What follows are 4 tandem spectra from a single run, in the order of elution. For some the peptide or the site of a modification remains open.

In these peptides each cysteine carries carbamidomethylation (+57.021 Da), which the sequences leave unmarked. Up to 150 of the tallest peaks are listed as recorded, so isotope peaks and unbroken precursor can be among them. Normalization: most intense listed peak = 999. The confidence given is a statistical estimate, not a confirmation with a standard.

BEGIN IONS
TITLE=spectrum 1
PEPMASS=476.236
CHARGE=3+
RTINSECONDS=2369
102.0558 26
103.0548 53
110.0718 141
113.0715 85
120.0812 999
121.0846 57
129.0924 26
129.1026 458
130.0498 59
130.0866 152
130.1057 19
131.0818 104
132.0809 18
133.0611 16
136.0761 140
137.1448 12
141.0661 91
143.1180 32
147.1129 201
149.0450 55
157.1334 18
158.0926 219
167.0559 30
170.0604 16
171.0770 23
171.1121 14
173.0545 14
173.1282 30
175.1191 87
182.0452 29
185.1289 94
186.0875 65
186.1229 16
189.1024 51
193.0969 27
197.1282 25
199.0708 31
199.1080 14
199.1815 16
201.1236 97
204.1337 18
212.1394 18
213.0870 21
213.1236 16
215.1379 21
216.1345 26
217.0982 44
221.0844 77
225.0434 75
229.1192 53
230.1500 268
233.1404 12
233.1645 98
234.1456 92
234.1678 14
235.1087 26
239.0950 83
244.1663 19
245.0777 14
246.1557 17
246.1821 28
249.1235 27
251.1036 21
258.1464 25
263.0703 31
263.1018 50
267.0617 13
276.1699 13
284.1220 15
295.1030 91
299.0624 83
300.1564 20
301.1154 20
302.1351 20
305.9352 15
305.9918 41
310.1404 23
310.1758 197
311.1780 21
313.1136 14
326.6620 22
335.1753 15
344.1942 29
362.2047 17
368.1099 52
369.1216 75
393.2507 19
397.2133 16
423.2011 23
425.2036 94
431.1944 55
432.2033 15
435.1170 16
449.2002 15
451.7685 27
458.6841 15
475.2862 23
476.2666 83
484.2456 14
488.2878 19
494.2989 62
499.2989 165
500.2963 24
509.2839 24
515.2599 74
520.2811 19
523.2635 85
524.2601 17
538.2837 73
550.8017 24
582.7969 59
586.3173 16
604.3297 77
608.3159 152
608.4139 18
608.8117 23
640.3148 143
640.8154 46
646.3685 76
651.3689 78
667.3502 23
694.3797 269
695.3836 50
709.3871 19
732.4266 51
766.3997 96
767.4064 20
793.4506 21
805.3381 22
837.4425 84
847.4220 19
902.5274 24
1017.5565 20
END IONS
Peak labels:
  147.11 y1
  234.15 y2
  362.20 y3
  604.33 y5
  732.43 y6
  902.53 y8
  451.77 y8 2+
  1017.56 y9
  509.28 y9 2+
  582.80 y10 2+
  640.31 y11 2+
  263.10 b2
  129.10 y1-H2O
  130.09 y1-NH3
  216.13 y2-H2O
  344.19 y3-H2O
  586.32 y5-H2O
  550.80 y10-CH4SO 2+
  608.32 y11-CH4SO 2+
  235.11 a2
  435.12 int(DM[Oxidation]DG)
  102.06 Imm-E
  120.08 Imm-F
  121.08 Imm-F iso1
  130.11 y1-H2O iso1
  640.82 y11 2+ iso1
Likeliest peptide: FDM[Oxidation]DGLKEIQSK
Estimated confidence: very strong, 99%
Alternative assignments: none found

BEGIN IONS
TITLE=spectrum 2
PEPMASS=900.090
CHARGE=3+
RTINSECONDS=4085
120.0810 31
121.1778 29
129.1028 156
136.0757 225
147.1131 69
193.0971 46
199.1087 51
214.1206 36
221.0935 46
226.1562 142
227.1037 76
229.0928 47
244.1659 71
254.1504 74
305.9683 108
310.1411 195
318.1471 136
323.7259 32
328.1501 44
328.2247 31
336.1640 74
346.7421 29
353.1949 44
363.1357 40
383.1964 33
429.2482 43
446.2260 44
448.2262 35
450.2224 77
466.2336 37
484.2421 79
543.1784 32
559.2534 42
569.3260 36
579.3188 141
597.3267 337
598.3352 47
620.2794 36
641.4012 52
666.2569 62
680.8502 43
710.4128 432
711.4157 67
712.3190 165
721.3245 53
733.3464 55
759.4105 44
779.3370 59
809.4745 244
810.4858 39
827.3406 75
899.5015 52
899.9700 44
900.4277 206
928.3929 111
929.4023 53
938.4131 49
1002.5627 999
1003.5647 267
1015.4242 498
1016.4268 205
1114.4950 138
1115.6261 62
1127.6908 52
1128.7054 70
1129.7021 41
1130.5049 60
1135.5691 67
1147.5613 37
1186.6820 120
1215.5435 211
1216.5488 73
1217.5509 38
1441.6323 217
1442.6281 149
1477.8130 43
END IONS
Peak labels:
  147.11 y1
  450.22 y4
  712.32 y6
  827.34 y7
  928.39 y8
  1015.42 y9
  1114.50 y10
  1215.54 y11
  1441.63 y13
  721.32 y13 2+
  129.10 y1-H2O
  310.14 int(PET-H2O)
  328.15 int(PET)
  328.22 int(TII)
  120.08 Imm-F
  929.40 y8 iso1
  1016.43 y9 iso1
  1216.55 y11 iso1
  1217.55 y11 iso2
  1442.63 y13 iso1
Likeliest peptide: MDIETIIVNNNPETVSTDFDTSDK
Estimated confidence: strong, 90%
Alternative assignments: none found

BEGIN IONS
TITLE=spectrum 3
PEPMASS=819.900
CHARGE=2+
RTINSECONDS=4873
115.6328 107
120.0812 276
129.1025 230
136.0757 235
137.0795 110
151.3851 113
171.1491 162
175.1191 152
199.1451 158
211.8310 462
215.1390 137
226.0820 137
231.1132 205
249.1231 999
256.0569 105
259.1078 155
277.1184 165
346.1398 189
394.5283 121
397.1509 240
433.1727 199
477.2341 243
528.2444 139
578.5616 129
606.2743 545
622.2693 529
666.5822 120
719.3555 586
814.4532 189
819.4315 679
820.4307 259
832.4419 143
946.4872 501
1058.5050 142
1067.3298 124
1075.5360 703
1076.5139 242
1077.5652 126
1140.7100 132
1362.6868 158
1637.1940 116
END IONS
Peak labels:
  477.23 y4
  606.27 y5
  719.36 y6
  832.44 y7
  946.49 y8
  1075.54 y9
  1362.69 y12
  277.12 b2
  129.10 y1-H2O
  1058.51 y9-NH3
  259.11 b2-H2O
  346.14 b3-H2O
  433.17 b4-H2O
  249.12 a2
  120.08 Imm-F
Likeliest peptide: EFSSIENLIENTDK
Estimated confidence: weak, 50%
Alternative assignments: EFSSIENLLENTDK (weak, 50%)

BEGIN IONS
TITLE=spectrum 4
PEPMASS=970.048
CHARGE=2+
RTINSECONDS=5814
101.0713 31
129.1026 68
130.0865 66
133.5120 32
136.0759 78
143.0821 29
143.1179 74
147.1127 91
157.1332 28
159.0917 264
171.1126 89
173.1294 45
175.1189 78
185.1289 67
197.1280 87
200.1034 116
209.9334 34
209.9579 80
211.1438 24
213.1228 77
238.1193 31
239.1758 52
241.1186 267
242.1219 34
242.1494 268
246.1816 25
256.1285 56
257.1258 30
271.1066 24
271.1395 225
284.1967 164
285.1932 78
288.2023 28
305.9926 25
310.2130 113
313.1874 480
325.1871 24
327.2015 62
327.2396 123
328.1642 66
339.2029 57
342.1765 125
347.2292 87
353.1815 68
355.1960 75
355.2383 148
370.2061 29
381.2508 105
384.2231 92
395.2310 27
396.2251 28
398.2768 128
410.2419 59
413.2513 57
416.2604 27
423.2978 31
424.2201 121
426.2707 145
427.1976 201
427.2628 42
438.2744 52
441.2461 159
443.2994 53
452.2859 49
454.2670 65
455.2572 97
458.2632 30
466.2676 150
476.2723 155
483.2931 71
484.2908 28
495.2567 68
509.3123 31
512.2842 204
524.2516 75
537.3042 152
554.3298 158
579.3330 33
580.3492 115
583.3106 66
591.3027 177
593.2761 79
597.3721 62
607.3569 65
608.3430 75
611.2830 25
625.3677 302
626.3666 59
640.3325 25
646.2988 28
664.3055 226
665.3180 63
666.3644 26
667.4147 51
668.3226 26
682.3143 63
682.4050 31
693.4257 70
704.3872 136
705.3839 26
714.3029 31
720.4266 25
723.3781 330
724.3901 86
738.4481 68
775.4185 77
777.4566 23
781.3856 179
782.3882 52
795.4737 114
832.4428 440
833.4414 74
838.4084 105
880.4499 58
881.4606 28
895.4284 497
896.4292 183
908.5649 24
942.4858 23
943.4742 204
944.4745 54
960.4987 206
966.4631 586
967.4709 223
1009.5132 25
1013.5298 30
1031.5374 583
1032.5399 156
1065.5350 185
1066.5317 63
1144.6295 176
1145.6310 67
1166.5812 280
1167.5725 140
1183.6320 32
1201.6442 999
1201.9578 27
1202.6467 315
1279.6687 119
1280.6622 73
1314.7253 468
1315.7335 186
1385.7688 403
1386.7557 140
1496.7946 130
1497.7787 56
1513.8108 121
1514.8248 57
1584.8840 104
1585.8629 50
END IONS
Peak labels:
  147.11 y1
  246.18 y2
  347.23 y3
  476.27 y4
  591.30 y5
  704.39 y6
  775.42 y7
  832.44 y8
  960.50 y9
  1031.54 y10
  1144.63 y11
  1201.64 y12
  1314.73 y13
  1385.77 y14
  1513.81 y15
  171.11 b2
  284.20 b3
  355.24 b4
  426.27 b5
  554.33 b6
  625.37 b7
  738.45 b8
  795.47 b9
  908.56 b10
  129.10 y1-H2O
  130.09 y1-NH3
  458.26 y4-H2O
  942.49 y9-H2O
  943.47 y9-NH3
  1013.53 y10-H2O
  1183.63 y12-H2O
  1496.79 y15-NH3
  537.30 b6-NH3
  607.36 b7-H2O
  608.34 b7-NH3
  777.46 b9-H2O
  143.12 a2
  327.24 a4
  398.28 a5
  597.37 a7
  143.08 int(AA)
  157.13 int(IA-CO)
  185.13 int(IA)
  200.10 int(AQ)
  242.15 int(GIA)
  257.13 int(AQG)
  271.14 int(AAQ)
  313.19 int(QAL)
  328.16 int(AQGA)
  342.18 int(AAQA)
  370.21 int(QALG)
  384.22 int(IAAQ)
  101.07 Imm-Q
  626.37 b7 iso1
  833.44 y8 iso1
  944.47 y9-NH3 iso1
  1032.54 y10 iso1
  1145.63 y11 iso1
  1202.65 y12 iso1
  1315.73 y13 iso1
  1514.82 y15 iso1
Likeliest peptide: IGIAAQALGLAQGALDETVK
Estimated confidence: very strong, 99%
Alternative assignments: none found

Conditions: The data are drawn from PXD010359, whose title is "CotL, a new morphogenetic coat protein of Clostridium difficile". The sample analysed here came from Clostridioides difficile 630. The study characterises CotL, a spore coat protein of Clostridioides difficile needed for assembly of the spore coat and exosporium. Shotgun proteomics of purified spores was used to identify spore proteins. Only one run, from strain 630 spores, is deposited here. Experimental condition: strain: 630; material: spores; extract: total spore proteins, urea 8 M. Digestion: trypsin. Mass spectrometer Q Exactive HF, fragmentation HCD.